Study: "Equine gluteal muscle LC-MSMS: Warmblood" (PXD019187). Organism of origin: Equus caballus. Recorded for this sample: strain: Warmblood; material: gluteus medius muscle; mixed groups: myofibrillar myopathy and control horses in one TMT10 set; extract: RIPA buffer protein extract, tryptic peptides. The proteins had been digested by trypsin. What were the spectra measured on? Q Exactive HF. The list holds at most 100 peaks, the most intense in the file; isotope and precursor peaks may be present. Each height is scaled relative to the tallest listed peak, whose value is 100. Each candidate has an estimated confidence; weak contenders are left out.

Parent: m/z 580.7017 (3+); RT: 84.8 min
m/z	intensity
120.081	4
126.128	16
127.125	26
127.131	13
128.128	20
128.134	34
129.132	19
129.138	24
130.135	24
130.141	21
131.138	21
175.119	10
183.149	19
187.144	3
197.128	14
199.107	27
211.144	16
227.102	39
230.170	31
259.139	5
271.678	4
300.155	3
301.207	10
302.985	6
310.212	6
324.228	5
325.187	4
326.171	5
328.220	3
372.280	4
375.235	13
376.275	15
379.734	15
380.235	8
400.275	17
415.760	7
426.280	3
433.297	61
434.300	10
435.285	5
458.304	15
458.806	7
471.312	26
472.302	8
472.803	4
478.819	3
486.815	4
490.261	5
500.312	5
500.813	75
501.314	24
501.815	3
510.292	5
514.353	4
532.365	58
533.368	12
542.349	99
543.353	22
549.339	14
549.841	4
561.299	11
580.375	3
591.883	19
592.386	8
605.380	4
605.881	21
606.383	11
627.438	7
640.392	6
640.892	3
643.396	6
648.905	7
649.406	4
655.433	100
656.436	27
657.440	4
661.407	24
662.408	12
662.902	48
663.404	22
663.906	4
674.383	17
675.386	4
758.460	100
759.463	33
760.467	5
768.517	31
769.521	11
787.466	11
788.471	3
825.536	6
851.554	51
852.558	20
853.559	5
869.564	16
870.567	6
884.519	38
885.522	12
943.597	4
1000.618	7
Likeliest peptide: [TMT6plex]-AVAALLTIPEVGK[TMT6plex]
Est. probability: 0.99
PTMs: a TMT 6/10/11-plex tag on the N-terminus and a TMT 6/10/11-plex tag on K13
Mass error: -7.5 ppm
Cleavages seen: 12 of 12
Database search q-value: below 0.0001
Taxon: Equus caballus
Neutral mass: 1739.083 Da
Residues whose order the peaks leave open: none
Peaks accounted for: tag reporter 126.128, tag reporter 127.125, tag reporter 127.131, tag reporter 128.128, tag reporter 128.134, tag reporter 129.132, tag reporter 129.138, tag reporter 130.135, tag reporter 130.141, tag reporter 131.138, internal IP-CO 183.149, internal PE-CO 199.107, internal IP 211.144, internal PE 227.102, tag ion 230.170, b1 301.207, internal LLT-H2O 310.212, internal PEV 326.171, internal LLT 328.220, a2 372.280, y1 376.275, y5++ 379.734, y5++ isotope 380.235, b2 400.275, y2 433.297, y2 isotope 434.300, b3 471.312, y3-H2O 514.353, y3 532.365, y3 isotope 533.368, b4 542.349, b4 isotope 543.353, a5 627.438, y4-H2O 643.396, b5 655.433, b5 isotope 656.436, b5 2nd isotope 657.440, y4 661.407, y4 isotope 662.408, y5 758.460, y5 isotope 759.463, y5 2nd isotope 760.467, b6 768.517, b6 isotope 769.521, b7-H2O 851.554, b7-H2O isotope 852.558, b7-H2O 2nd isotope 853.559, b7 869.564, b7 isotope 870.567
Another precursor seems to contribute: [TMT6plex]-K[TMT6plex]EGGLGPLNIPLLADVTR/4 at m/z 581.10, with y1 175.119, y3 375.235, y4 490.261, y5 561.299, y6 674.383, y7 787.466, y8 884.519, b5 943.597, b6 1000.618